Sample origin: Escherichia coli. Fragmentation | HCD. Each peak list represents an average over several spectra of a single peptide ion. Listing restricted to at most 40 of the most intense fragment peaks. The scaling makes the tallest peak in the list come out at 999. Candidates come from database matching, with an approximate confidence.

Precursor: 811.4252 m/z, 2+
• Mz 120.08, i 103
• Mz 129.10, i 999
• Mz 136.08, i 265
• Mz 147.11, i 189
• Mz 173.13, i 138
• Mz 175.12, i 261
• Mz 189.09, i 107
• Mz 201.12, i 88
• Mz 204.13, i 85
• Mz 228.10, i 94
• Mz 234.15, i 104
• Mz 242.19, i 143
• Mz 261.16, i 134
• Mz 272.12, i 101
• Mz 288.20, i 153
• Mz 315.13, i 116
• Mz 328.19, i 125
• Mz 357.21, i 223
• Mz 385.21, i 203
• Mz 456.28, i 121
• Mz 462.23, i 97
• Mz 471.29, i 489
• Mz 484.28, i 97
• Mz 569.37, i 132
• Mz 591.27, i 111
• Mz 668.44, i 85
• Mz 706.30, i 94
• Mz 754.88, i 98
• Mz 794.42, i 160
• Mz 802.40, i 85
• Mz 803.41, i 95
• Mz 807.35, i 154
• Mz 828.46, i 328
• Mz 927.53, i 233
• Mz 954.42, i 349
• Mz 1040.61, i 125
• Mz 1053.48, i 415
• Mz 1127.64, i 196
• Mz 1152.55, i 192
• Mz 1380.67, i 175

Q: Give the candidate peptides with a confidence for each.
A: IKDLVVFTDENNSK
Match confidence: 99%
Lower-ranked matches: nothing close

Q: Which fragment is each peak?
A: 147.11 (y1+ +K); 234.15 (y2+ +S); 462.23 (y4+ +NN); 591.27 (y5+ +E); 706.30 (y6+ +D); 807.35 (y7+ +T); 954.42 (y8+ +F); 1053.48 (y9+ +V); 1152.55 (y10+ +V); 1380.67 (y12+ +DL); 754.88 (y13++ +K); 242.19 (b2+ +IK); 357.21 (b3+ +D); 569.37 (b5+ +LV); 668.44 (b6+ +V); 129.10 (y1-H2O+); 328.19 (int. DLV); 456.28 (int. KDLV); 120.08 (imm F)

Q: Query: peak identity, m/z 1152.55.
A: The peak at m/z 1152.55 belongs to y10+, i.e. the last 10 residues (VVFTDENNSK), charge 1+.

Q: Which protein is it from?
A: Lipopolysaccharide core heptose(II) kinase WaaY (waaY, P27240), residues 7 to 20.

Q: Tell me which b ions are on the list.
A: b2, b3, b5 and b6.

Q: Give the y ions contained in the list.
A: y1, y2, y4, y5, y6, y7, y8, y9, y10, y12 and y13.